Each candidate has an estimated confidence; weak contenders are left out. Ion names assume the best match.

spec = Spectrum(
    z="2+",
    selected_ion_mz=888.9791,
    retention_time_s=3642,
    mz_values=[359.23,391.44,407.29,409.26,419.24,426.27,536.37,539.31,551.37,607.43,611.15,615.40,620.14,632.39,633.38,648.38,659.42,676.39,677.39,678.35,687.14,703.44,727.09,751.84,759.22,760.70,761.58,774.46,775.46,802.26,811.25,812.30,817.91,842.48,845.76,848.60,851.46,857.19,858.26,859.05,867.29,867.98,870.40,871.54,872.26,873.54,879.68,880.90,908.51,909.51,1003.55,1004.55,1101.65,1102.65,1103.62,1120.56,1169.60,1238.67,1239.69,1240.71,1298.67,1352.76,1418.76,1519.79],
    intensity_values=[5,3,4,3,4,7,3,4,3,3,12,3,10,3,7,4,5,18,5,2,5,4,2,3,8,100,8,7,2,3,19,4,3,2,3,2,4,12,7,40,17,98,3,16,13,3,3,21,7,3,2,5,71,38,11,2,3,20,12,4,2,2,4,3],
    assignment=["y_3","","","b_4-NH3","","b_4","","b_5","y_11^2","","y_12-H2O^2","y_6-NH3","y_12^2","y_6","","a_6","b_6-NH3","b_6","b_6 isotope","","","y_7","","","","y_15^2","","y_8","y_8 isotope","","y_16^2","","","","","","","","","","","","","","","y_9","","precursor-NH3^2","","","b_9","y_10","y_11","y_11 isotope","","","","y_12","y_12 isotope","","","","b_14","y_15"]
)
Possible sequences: {"(carb)-LTPALHPMVAATGDALR": 0.85}
Modified residues: carbamylation on the N-terminus
Chemical formula: C77H129N23O23S
Monoisotopic mass: 1775.9352 Da
Mass error: +4.7 ppm
Explained intensity: 55%
Cleavages seen: 11 of 16
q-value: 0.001
Precursor neutral mass: 1775.944 Da
Stretches of unproven order: P3-A4, T12-D14, A15-R17

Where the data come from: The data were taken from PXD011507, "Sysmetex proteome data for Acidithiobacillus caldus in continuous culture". The sample was obtained from Acidithiobacillus caldus. Reference proteome of the acidophilic sulfur-oxidising bacterium Acidithiobacillus caldus grown axenically in continuous culture, part of a biomining project studying planktonic and biofilm cells of single and mixed acidophile cultures on chalcopyrite. Conditions of this sample: strain: DSM 8584; genome: GCF_000175575.2; setting: axenic continuous culture, 38 °C; medium: Mackintosh basal salt medium with 5 mM potassium tetrathionate, pH 2.0. Proteins were digested with trypsin. MS2 spectra: CID, acquired on LTQ Orbitrap Elite. Fragment masses are of low resolution, good to about 0.5 m/z.